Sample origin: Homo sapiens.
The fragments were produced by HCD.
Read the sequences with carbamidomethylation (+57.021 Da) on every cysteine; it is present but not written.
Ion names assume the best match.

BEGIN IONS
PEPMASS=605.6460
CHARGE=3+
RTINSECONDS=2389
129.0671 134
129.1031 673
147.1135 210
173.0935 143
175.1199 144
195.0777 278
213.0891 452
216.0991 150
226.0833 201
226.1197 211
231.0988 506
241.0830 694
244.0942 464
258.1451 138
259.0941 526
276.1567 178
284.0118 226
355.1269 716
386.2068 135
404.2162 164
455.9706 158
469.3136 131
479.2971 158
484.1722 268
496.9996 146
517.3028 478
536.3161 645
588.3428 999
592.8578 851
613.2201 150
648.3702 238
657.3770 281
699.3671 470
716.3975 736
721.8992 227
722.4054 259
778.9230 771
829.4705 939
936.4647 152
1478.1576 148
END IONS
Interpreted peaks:
y1-H2O	129.1031
y1	147.1135
internal-EN-CO	216.0991
internal-EN-H2O	226.0833
a2	231.0988
b2-H2O	241.0830
internal-EN	244.0942
y2-H2O	258.1451
b2	259.0941
y2	276.1567
b3-H2O	355.1269
y3-H2O	386.2068
y3	404.2162
internal-LNKL	469.3136
y8^2	479.2971
b4-H2O	484.1722
y4	517.3028
y9^2	536.3161
y5	588.3428
y10^2	592.8578
b5-H2O	613.2201
y11-H2O^2	648.3702
y11^2	657.3770
y6-NH3	699.3671
y6	716.3975
y12^2	721.8992
y12^2 isotope	722.4054
y13^2	778.9230
Call: EENEELNKLQALQEK [0.99]
Elemental formula: C76H127N21O30; Calculated monoisotopic mass: 1813.9058 Da; Share of listed intensity explained: 78%; Protein match: Protein SREK1IP1 (SREK1IP1, Q8N9Q2); Location: 54-68; Protein's organism: Homo sapiens; Neutral mass: 1813.916 Da; Residues whose order the peaks leave open: K8-L9